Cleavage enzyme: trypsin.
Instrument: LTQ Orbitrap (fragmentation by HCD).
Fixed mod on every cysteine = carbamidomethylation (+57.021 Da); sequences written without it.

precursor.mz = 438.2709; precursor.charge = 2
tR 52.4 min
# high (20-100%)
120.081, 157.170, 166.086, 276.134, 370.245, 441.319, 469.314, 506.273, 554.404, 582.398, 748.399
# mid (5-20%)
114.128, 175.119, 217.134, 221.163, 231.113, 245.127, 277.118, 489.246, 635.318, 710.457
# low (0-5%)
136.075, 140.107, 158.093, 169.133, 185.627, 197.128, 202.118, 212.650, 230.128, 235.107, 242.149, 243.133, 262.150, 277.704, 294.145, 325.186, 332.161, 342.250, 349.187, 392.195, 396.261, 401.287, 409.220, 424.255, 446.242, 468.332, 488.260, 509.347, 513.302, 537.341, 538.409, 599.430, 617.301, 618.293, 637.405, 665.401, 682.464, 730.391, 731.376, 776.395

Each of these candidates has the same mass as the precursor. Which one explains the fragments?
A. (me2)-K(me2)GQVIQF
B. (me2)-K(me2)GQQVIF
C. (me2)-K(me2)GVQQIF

Which one? A, (me2)-K(me2)GQVIQF.

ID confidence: strong, 90%
Annotation:
120.08 → immonium F
157.17 → a1
166.09 → y1
242.15 → int IQ
276.13 → y2-H2O
277.12 → y2-NH3
294.15 → y2
342.25 → a3
370.25 → b3
441.32 → a4
469.31 → b4
554.40 → a5
582.40 → b5
682.46 → a6
710.46 → b6